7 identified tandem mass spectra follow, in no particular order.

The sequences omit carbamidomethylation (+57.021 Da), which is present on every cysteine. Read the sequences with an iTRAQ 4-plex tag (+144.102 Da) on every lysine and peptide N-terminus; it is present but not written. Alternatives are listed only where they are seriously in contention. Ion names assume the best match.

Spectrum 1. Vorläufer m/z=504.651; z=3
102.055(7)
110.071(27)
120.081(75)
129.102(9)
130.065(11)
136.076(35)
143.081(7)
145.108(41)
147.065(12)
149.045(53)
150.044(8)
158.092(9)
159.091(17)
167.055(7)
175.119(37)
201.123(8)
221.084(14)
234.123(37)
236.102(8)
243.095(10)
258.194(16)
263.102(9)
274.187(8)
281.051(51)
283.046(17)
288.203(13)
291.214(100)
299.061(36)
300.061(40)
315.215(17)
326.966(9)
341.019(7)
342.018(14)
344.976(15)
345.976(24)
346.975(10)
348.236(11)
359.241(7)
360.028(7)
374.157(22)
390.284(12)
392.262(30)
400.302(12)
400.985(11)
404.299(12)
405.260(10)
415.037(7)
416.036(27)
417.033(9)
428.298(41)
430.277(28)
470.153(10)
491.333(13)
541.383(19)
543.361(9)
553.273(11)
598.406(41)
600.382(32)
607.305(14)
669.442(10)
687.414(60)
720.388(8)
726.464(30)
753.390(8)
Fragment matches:
175.119	y1 +R
288.203	y2 +I
359.241	y3 +A
430.277	y4 +A
543.361	y5 +L
600.382	y6 +G
687.414	y7 +S
315.215	b2 +VA
428.298	b3 +I
541.383	b4 +I
598.406	b5 +G
669.442	b6 +A
726.464	b7 +G
158.092	y1-NH3
400.302	a3
145.108	tag ion
Possible peptides:
  VAIIGAGVSGLAAIR (0.99)
Taxon: Mus musculus

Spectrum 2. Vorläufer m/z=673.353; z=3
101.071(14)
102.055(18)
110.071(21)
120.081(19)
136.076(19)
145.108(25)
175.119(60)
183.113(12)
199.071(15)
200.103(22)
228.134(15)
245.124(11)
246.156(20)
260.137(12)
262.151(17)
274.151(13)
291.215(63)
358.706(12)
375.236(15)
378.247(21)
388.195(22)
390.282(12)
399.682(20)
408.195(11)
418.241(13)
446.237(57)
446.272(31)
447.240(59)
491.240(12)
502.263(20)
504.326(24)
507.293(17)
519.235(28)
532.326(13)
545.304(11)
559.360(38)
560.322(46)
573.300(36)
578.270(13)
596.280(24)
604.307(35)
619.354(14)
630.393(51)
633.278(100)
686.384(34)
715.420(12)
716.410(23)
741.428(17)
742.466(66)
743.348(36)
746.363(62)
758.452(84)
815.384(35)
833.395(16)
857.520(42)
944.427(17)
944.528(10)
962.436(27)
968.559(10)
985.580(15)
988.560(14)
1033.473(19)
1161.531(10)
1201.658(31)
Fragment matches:
175.119	y1 +R
262.151	y2 +S
375.236	y3 +L
446.272	y4 +A
559.360	y5 +L
630.393	y6 +A
758.452	y7 +Q
857.520	y8 +V
985.580	y9 +Q
274.151	b1 +E
388.195	b2 +N
519.235	b3 +M
633.278	b4 +N
746.363	b5 +L
833.395	b6 +S
962.436	b7 +E
1033.473	b8 +A
1161.531	b9 +Q
245.124	y2-NH3
741.428	y7-NH3
968.559	y9-NH3
815.384	b6-H2O
944.427	b7-H2O
246.156	a1
491.240	a3
200.103	int(AQ)
228.134	int(NL)
101.071	Imm-Q
102.055	Imm-E
145.108	tag ion
Possible peptides:
  ENMNLSEAQVQALALSR (0.99)
Taxon: Mus musculus

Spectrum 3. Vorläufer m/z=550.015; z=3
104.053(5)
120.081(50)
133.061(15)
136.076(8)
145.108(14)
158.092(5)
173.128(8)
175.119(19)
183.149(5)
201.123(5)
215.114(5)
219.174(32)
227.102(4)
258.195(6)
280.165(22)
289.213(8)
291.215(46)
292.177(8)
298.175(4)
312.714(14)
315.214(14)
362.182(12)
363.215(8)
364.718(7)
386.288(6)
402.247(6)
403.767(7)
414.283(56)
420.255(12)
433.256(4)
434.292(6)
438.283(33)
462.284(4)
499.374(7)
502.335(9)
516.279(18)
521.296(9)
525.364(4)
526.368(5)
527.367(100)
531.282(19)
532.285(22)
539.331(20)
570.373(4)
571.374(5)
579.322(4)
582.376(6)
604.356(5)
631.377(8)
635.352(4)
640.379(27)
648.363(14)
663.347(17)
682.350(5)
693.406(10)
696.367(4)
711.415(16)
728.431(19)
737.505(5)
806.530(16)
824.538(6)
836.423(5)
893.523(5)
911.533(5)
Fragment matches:
291.215	y1 +K
438.283	y2 +F
539.331	y3 +T
640.379	y4 +T
711.415	y5 +A
911.533	y7 +SL
315.214	b2 +AV
414.283	b3 +V
527.367	b4 +L
737.505	b6 +PI
824.538	b7 +S
693.406	y5-H2O
893.523	y7-H2O
806.530	b7-H2O
386.288	a3
499.374	a4
173.128	int(IS-CO)
201.123	int(IS)
280.165	int(PIS-H2O)
298.175	int(PIS)
120.081	Imm-F
145.108	tag ion
Possible peptides:
  AVVLPISLATTFK (0.99)
Taxon: Mus musculus

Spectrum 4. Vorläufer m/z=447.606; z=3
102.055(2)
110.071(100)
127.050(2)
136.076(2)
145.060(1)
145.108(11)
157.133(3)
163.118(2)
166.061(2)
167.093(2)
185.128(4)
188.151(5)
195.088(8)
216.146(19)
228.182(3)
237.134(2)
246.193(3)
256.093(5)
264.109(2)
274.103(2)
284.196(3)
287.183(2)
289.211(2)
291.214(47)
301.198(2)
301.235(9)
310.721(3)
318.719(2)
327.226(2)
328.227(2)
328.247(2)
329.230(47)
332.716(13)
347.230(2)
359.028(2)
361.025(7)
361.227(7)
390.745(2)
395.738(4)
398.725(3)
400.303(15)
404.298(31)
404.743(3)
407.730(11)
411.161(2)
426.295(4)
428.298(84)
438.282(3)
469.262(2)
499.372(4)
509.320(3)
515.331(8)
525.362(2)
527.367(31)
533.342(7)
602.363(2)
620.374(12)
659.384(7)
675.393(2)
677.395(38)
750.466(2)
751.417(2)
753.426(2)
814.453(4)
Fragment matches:
291.214	y1 +K
404.298	y2 +L
533.342	y3 +E
620.374	y4 +S
677.395	y5 +G
814.453	y6 +H
407.730	y6(2+)
216.146	b1 +A
329.230	b2 +I
428.298	b3 +V
527.367	b4 +V
332.716	b5(2+) +H
361.227	b6(2+) +G
404.743	b7(2+) +S
469.262	b8(2+) +E
515.331	y3-H2O
602.363	y4-H2O
659.384	y5-H2O
398.725	y6-H2O(2+)
395.738	b7-H2O(2+)
188.151	a1
301.235	a2
400.303	a3
499.372	a4
127.050	int(GS-H2O)
145.060	int(GS)
167.093	int(HG-CO)
195.088	int(HG)
237.134	int(VH)
256.093	int(GSE-H2O)
274.103	int(GSE)
411.161	int(HGSE)
102.055	Imm-E
110.071	Imm-H
145.108	tag ion
Possible peptides:
  AIVVHGSELK (0.90)
Taxon: Mus musculus

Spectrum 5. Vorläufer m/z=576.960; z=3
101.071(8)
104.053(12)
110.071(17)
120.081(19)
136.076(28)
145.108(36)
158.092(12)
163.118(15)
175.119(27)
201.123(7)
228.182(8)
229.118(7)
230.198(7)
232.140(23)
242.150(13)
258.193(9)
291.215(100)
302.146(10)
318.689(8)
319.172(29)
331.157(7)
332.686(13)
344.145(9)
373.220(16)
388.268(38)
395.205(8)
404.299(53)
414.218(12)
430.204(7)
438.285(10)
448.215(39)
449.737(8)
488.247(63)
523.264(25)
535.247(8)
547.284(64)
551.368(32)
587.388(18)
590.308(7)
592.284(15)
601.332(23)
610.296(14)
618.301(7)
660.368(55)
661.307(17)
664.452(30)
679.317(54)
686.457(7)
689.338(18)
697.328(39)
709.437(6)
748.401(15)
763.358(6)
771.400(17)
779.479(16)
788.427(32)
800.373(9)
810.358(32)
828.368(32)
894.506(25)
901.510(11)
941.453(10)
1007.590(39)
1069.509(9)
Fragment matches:
175.119	y1 +R
319.172	y3 +SG
448.215	y4 +E
547.284	y5 +V
660.368	y6 +L
788.427	y7 +Q
901.510	y8 +L
232.140	b1 +S
395.205	b2 +Y
523.264	b3 +Q
610.296	b4 +S
697.328	b5 +S
828.368	b6 +M
941.453	b7 +L
1069.509	b8 +Q
158.092	y1-NH3
302.146	y3-NH3
430.204	y4-H2O
771.400	y7-NH3
592.284	b4-H2O
679.317	b5-H2O
810.358	b6-H2O
800.373	a6
201.123	int(VE-CO)
229.118	int(VE)
242.150	int(LQ)
101.071	Imm-Q
104.053	Imm-M
136.076	Imm-Y
145.108	tag ion
Possible peptides:
  SYQSSMLQLVESGR (0.99)
Taxon: Mus musculus

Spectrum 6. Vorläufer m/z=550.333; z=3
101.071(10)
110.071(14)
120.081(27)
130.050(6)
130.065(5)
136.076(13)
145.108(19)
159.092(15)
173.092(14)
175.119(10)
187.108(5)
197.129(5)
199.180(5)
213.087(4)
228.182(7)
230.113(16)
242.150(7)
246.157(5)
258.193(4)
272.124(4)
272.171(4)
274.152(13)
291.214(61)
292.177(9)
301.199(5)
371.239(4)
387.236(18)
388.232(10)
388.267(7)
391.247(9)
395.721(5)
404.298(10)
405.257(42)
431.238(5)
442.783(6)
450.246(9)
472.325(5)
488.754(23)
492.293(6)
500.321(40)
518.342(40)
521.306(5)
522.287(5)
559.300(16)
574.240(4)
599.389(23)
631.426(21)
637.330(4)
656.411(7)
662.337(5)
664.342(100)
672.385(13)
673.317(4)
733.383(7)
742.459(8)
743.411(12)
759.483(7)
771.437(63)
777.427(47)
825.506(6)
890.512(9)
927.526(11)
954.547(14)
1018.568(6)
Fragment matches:
291.214	y1 +K
405.257	y2 +N
518.342	y3 +I
631.426	y4 +I
759.483	y5 +Q
292.177	b1 +F
391.247	b2 +V
492.293	b3 +T
664.342	b5 +GD
777.427	b6 +I
890.512	b7 +I
1018.568	b8 +Q
388.232	y2-NH3
742.459	y5-NH3
242.150	int(IQ)
101.071	Imm-Q
120.081	Imm-F
145.108	tag ion
Possible peptides:
  FVTGDIIQIINK (0.99)
Taxon: Mus musculus

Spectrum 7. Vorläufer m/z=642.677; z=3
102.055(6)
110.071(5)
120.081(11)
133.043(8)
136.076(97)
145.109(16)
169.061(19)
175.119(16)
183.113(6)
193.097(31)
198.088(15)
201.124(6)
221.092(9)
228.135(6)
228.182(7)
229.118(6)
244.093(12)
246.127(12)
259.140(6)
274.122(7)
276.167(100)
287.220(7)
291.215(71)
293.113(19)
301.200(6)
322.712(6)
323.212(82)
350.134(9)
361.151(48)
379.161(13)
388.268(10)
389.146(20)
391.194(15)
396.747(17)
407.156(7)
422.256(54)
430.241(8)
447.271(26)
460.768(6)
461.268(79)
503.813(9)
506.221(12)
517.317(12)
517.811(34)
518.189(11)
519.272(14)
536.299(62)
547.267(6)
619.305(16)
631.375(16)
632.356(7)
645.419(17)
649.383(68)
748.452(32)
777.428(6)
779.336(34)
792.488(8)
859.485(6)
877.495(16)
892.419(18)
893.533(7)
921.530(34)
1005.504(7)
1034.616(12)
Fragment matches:
175.119	y1 +R
276.167	y2 +T
391.194	y3 +D
506.221	y4 +D
619.305	y5 +L
779.336	y6 +C
892.419	y7 +L
1005.504	y8 +L
645.419	b3 +LKD
323.212	b3(2+)
792.488	b4 +F
396.747	b4(2+)
921.530	b5 +E
461.268	b5(2+)
1034.616	b6 +L
517.811	b6(2+)
259.140	y2-NH3
893.533	a5
102.055	Imm-E
120.081	Imm-F
133.043	Imm-C(cam)
145.109	tag ion
Possible peptides:
  LKDFELLCLDDTR (0.99)
Taxon: Mus musculus

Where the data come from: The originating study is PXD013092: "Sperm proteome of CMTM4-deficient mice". Species sampled: Mus musculus. Enzymatic digestion was performed using trypsin. The instrument was Q Exactive.